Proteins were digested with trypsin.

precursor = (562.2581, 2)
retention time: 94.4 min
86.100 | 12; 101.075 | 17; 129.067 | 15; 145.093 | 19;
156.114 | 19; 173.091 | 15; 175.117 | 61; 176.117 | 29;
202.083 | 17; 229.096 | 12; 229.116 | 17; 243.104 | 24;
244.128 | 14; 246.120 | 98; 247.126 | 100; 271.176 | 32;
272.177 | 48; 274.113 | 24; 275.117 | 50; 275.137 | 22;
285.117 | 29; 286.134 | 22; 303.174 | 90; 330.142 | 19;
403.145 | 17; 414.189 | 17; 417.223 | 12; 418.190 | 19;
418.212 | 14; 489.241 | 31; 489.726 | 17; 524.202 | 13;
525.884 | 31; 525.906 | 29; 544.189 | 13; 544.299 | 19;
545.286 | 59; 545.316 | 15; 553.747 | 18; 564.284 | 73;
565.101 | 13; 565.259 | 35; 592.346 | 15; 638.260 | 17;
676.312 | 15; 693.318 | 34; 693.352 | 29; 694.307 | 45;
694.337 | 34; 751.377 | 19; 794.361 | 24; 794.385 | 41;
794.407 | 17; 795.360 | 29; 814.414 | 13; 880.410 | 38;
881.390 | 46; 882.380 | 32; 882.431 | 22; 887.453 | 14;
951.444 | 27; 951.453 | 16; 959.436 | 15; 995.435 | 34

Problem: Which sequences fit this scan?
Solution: {"GANSTEFNQR": "99%"}

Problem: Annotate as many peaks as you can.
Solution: 129.067 = b2, 175.117 = y1, 243.104 = b3, 303.174 = y2, 330.142 = b4, 417.223 = y3, 489.726 = y8-NH3 2+, 553.747 = p-NH3 2+, 564.284 = y4, 676.312 = y5-NH3, 693.318 = y5, 794.385 = y6, 881.390 = y7, 995.435 = y8